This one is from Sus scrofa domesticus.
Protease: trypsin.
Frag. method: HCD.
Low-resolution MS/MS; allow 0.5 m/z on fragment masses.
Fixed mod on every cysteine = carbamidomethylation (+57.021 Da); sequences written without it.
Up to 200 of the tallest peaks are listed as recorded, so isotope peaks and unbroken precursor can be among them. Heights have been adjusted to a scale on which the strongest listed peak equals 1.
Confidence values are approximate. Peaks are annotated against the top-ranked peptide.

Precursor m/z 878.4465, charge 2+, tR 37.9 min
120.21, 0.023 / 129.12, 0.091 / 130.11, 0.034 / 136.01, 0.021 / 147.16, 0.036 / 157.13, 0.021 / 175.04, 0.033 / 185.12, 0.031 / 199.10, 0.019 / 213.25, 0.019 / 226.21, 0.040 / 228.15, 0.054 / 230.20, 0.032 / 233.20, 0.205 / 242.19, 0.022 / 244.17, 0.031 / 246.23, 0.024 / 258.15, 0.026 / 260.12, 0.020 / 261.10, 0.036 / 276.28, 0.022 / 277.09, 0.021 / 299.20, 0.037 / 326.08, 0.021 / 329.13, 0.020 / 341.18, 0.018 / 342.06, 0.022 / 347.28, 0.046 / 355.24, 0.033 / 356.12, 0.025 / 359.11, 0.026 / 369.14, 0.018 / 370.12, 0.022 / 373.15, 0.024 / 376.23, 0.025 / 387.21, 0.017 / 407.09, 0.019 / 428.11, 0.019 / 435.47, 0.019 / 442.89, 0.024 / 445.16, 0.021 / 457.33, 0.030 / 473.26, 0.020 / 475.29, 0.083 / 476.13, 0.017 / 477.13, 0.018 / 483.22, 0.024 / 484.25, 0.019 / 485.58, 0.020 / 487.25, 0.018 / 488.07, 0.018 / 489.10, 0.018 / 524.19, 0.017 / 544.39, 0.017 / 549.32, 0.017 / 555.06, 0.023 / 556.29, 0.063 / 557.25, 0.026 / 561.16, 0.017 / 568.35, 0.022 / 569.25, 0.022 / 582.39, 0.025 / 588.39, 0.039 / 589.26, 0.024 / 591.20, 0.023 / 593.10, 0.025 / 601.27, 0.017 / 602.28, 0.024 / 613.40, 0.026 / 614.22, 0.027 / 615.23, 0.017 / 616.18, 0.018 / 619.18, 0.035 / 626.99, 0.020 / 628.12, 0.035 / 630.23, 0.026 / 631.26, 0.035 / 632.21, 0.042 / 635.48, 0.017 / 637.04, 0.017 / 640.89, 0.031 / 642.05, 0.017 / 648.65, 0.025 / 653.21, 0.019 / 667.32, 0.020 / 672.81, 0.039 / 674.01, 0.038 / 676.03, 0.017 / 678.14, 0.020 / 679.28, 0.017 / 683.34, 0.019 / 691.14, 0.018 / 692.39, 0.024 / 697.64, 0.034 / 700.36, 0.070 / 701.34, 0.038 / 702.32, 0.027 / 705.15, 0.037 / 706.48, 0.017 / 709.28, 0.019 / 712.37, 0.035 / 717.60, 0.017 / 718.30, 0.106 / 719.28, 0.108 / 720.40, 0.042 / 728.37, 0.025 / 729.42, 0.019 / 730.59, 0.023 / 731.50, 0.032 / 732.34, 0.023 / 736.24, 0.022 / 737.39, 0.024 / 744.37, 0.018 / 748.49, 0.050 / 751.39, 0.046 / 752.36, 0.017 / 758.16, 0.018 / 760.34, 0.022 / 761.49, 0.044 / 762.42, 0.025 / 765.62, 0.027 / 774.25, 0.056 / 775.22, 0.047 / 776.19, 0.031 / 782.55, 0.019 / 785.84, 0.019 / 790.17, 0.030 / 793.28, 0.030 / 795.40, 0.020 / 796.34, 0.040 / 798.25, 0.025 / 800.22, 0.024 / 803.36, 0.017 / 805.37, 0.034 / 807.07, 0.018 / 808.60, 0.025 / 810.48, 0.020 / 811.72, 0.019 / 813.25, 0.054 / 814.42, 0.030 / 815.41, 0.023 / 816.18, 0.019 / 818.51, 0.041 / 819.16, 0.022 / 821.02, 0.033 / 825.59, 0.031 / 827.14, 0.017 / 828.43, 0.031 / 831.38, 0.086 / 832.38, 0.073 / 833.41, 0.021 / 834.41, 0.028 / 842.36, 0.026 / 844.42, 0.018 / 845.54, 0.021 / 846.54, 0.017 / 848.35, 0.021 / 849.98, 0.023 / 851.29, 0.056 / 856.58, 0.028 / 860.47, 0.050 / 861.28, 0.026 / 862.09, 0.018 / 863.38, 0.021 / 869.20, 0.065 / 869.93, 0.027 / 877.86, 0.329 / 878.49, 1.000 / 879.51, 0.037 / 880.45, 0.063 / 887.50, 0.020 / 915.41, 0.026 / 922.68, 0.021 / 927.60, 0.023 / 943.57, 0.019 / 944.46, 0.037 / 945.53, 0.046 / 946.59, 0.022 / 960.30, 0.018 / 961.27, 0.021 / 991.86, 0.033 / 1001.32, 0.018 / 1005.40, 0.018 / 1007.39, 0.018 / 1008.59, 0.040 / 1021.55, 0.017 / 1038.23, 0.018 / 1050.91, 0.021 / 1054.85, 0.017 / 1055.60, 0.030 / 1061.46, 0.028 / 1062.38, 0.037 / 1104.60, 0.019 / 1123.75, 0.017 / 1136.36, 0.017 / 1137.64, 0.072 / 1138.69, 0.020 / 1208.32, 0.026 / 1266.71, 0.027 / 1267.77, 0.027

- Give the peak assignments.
  147.16	y1 +K
246.23	y2 +V
347.28	y3 +T
475.29	y4 +K
588.39	y5 +I
751.39	y6 +Y
880.45	y7 +E
1008.59	y8 +Q
1137.64	y9 +E
1266.71	y10 +E
261.10	b2 +FI
376.23	b3 +D
619.18	b5 +NE
1005.40	b8 +EQE
129.12	y1-H2O
473.26	b4-NH3
601.27	b5-H2O
602.28	b5-NH3
233.20	a2
869.20	p-H2O++
136.01	immonium Y
476.13	y4 13C
752.36	y6 13C
1138.69	y9 13C
1267.77	y10 13C

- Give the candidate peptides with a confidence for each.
  FIDNEEQEYIKTVK
Chance of being right: 99%

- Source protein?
  Annexin A1 (ANXA1, P19619), residues 13 to 26; number of other genes with the same peptide: 6.

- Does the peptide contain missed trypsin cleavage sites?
  The peptide has 1, after K11.

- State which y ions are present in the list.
  y1, y2, y3, y4, y5, y6, y7, y8, y9 and y10.

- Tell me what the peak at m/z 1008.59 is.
  m/z 1008.59 is y8: the last 8 residues (QEYIKTVK), charge 1+.